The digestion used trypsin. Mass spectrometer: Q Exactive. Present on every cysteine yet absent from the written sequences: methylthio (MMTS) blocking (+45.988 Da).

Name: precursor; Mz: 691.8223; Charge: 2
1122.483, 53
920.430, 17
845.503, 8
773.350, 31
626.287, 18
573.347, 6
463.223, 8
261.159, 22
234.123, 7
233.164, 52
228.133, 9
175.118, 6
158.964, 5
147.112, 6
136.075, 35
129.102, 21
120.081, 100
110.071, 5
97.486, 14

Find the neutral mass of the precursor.
1381.630 Da, i.e. (m/z − 1.00728) × 2.

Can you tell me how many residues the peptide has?
Peptide length = 11 residues.

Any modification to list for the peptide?
None to report.

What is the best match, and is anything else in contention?
FLSDFFYSNSR
ID confidence: firm, 99%

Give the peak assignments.
120.081: immonium F | 136.075: immonium Y | 175.118: y1 | 233.164: a2 | 261.159: b2 | 626.287: y5 | 773.350: y6 | 1122.483: y9

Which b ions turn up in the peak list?
b2.